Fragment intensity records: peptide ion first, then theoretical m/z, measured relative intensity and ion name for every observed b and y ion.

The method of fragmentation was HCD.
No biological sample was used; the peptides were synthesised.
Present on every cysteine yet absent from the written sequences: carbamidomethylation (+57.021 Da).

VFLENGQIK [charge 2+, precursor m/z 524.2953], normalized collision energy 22
147.113 (I=5) [y(1)]
247.144 (I=64) [b(2)]
260.197 (I=3) [y(2)]
360.228 (I=10) [b(3)]
388.255 (I=1) [y(3)]
401.227 (I=14) [y(7) 2+]
445.277 (I=4) [y(4)]
474.761 (I=18) [y(8) 2+]
489.271 (I=4) [b(4)]
559.320 (I=14) [y(5)]
603.314 (I=1) [b(5)]
660.335 (I=1) [b(6)]
688.362 (I=33) [y(6)]
788.394 (I=1) [b(7)]
801.446 (I=100) [y(7)]
901.478 (I=2) [b(8)]
948.515 (I=13) [y(8)]

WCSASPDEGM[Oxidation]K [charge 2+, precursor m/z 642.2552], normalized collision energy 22
147.113 (I=2) [y(1)]
294.148 (I=1) [y(2)]
347.117 (I=65) [b(2)]
351.170 (I=5) [y(3)]
434.149 (I=9) [b(3)]
480.212 (I=7) [y(4)]
505.186 (I=8) [b(4)]
549.216 (I=9) [y(10) 2+]
592.218 (I=8) [b(5)]
595.239 (I=2) [y(5)]
692.292 (I=41) [y(6)]
779.324 (I=27) [y(7)]
804.298 (I=3) [b(7)]
850.361 (I=16) [y(8)]
933.341 (I=2) [b(8)]
937.393 (I=100) [y(9)]
1097.424 (I=12) [y(10)]
1137.398 (I=1) [b(10)]

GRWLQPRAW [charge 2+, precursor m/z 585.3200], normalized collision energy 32
205.097 (I=85) [y(1)]
214.130 (I=26) [b(2)]
276.134 (I=24) [y(2)]
447.756 (I=76) [b(7) 2+]
483.275 (I=30) [b(8) 2+]
529.288 (I=100) [y(4)]
641.352 (I=90) [b(5)]
657.347 (I=50) [y(5)]
770.431 (I=57) [y(6)]
956.510 (I=89) [y(7)]

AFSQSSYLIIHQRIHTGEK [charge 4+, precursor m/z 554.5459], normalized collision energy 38
147.113 (I=49) [y(1)]
219.113 (I=71) [b(2)]
306.145 (I=6) [b(3)]
333.177 (I=24) [y(3)]
434.225 (I=61) [y(4)]
484.767 (I=9) [y(8) 2+]
553.297 (I=100) [y(9) 2+]
571.283 (I=24) [y(5)]
609.839 (I=91) [y(10) 2+]
666.381 (I=87) [y(11) 2+]
722.923 (I=69) [y(12) 2+]
804.454 (I=30) [y(13) 2+]
840.469 (I=36) [y(7)]
847.970 (I=45) [y(14) 2+]
891.476 (I=73) [b(15) 2+]
891.487 (I=73) [y(15) 2+]
968.527 (I=51) [y(8)]
1105.586 (I=68) [y(9)]
1218.670 (I=48) [y(10)]
1331.754 (I=11) [y(11)]

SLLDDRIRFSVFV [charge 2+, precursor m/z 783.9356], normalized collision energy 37
118.086 (I=19) [y(1)]
201.123 (I=82) [b(2)]
265.155 (I=42) [y(2)]
314.207 (I=42) [b(3)]
485.277 (I=20) [b(8) 2+]
512.309 (I=63) [y(8) 2+]
569.822 (I=100) [y(9) 2+]
602.328 (I=12) [b(10) 2+]
651.862 (I=8) [b(11) 2+]
683.878 (I=8) [y(11) 2+]
700.362 (I=10) [b(6)]
725.396 (I=14) [b(12) 2+]
754.425 (I=9) [y(6)]
867.509 (I=11) [y(7)]

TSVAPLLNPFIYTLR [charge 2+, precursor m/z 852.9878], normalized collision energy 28
175.119 (I=8) [y(1)]
189.087 (I=13) [b(2)]
288.155 (I=51) [b(3)]
359.193 (I=44) [b(4)]
389.251 (I=5) [y(3)]
456.245 (I=6) [b(5)]
552.314 (I=25) [y(4)]
665.398 (I=11) [y(5)]
673.895 (I=74) [y(11) 2+]
682.413 (I=6) [b(7)]
709.414 (I=24) [y(12) 2+]
909.519 (I=65) [y(7)]
1023.562 (I=57) [y(8)]
1136.646 (I=28) [y(9)]
1249.730 (I=7) [y(10)]
1346.783 (I=100) [y(11)]
1417.820 (I=13) [y(12)]

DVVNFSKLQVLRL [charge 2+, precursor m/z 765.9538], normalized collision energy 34
132.102 (I=1) [y(1)]
215.103 (I=100) [b(2)]
288.203 (I=16) [y(2)]
314.171 (I=33) [b(3)]
401.287 (I=17) [y(3)]
428.214 (I=20) [b(4)]
435.300 (I=6) [y(7) 2+]
478.816 (I=9) [y(8) 2+]
500.355 (I=19) [y(4)]
552.350 (I=15) [y(9) 2+]
575.282 (I=9) [b(5)]
609.372 (I=33) [y(10) 2+]
628.414 (I=50) [y(5)]
658.906 (I=34) [y(11) 2+]
662.314 (I=2) [b(6)]
700.406 (I=5) [b(12) 2+]
708.440 (I=6) [y(12) 2+]
741.498 (I=66) [y(6)]
869.593 (I=36) [y(7)]
903.493 (I=5) [b(8)]
956.625 (I=85) [y(8)]
1031.552 (I=3) [b(9)]
1103.693 (I=44) [y(9)]
1130.620 (I=2) [b(10)]
1217.736 (I=56) [y(10)]
1316.805 (I=13) [y(11)]

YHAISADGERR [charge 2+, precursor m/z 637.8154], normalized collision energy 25
175.119 (I=24) [y(1)]
301.130 (I=32) [b(2)]
331.220 (I=29) [y(2)]
372.167 (I=29) [b(3)]
485.251 (I=15) [b(4)]
517.284 (I=100) [y(4)]
643.320 (I=17) [b(6)]
758.347 (I=86) [b(7)]
790.380 (I=11) [y(7)]
903.464 (I=13) [y(8)]
944.411 (I=14) [b(9)]
974.501 (I=14) [y(9)]
1100.512 (I=20) [b(10)]

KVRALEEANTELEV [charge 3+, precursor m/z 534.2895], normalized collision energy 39
118.086 (I=100) [y(1)]
228.171 (I=3) [b(2)]
247.129 (I=10) [y(2)]
349.221 (I=4) [b(6) 2+]
384.272 (I=8) [b(3)]
413.743 (I=17) [b(7) 2+]
449.261 (I=32) [b(8) 2+]
506.283 (I=40) [b(9) 2+]
556.807 (I=30) [b(10) 2+]
568.393 (I=12) [b(5)]
590.303 (I=13) [y(5)]
621.328 (I=21) [b(11) 2+]
677.870 (I=3) [b(12) 2+]
697.436 (I=23) [b(6)]
826.478 (I=35) [b(7)]
897.515 (I=34) [b(8)]
1011.558 (I=29) [b(9)]
1112.606 (I=8) [b(10)]
1241.648 (I=14) [b(11)]

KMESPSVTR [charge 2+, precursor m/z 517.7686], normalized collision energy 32
175.119 (I=12) [y(1)]
260.143 (I=11) [b(2)]
276.167 (I=3) [y(2)]
280.164 (I=2) [y(5) 2+]
323.680 (I=1) [y(6) 2+]
375.235 (I=1) [y(3)]
389.185 (I=8) [b(3)]
462.267 (I=3) [y(4)]
476.217 (I=4) [b(4)]
559.320 (I=45) [y(5)]
646.352 (I=53) [y(6)]
660.302 (I=1) [b(6)]
759.371 (I=2) [b(7)]
775.394 (I=100) [y(7)]
906.435 (I=99) [y(8)]

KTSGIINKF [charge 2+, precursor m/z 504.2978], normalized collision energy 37
166.086 (I=50) [y(1)]
230.150 (I=34) [b(2)]
244.147 (I=6) [b(5) 2+]
261.158 (I=11) [y(4) 2+]
294.181 (I=100) [y(2)]
317.182 (I=8) [b(3)]
346.211 (I=1) [y(6) 2+]
374.203 (I=9) [b(4)]
408.224 (I=68) [y(3)]
421.758 (I=3) [b(8) 2+]
440.250 (I=8) [y(8) 2+]
487.287 (I=98) [b(5)]
521.308 (I=27) [y(4)]
600.372 (I=44) [b(6)]
634.392 (I=3) [y(5)]
691.414 (I=8) [y(6)]
714.414 (I=21) [b(7)]
778.446 (I=23) [y(7)]
842.509 (I=4) [b(8)]
879.493 (I=20) [y(8)]

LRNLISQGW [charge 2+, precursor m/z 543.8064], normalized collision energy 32
205.097 (I=59) [y(1)]
249.163 (I=1) [b(4) 2+]
262.119 (I=72) [y(2)]
270.192 (I=5) [b(2)]
305.705 (I=1) [b(5) 2+]
349.221 (I=3) [b(6) 2+]
384.235 (I=9) [b(3)]
390.177 (I=4) [y(3)]
441.761 (I=3) [b(8) 2+]
477.209 (I=6) [y(4)]
497.319 (I=41) [b(4)]
590.293 (I=1) [y(5)]
610.404 (I=100) [b(5)]
697.436 (I=30) [b(6)]
825.494 (I=63) [b(7)]
882.516 (I=58) [b(8)]
973.521 (I=1) [y(8)]

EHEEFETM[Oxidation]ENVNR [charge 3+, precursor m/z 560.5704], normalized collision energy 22
175.119 (I=12) [y(1)]
251.640 (I=4) [y(4) 2+]
267.109 (I=9) [b(2)]
289.162 (I=34) [y(2)]
316.162 (I=8) [y(5) 2+]
388.230 (I=33) [y(3)]
389.679 (I=43) [y(6) 2+]
396.151 (I=4) [b(3)]
401.156 (I=9) [b(6) 2+]
440.203 (I=75) [y(7) 2+]
451.680 (I=13) [b(7) 2+]
502.273 (I=69) [y(4)]
504.724 (I=3) [y(8) 2+]
525.194 (I=34) [b(4)]
525.198 (I=34) [b(8) 2+]
578.259 (I=4) [y(9) 2+]
589.719 (I=13) [b(9) 2+]
631.316 (I=100) [y(5)]
646.740 (I=9) [b(10) 2+]
672.262 (I=24) [b(5)]
696.275 (I=10) [b(11) 2+]
778.351 (I=33) [y(6)]
801.305 (I=56) [b(6)]
879.399 (I=18) [y(7)]
902.353 (I=24) [b(7)]
1049.388 (I=7) [b(8)]
1178.431 (I=3) [b(9)]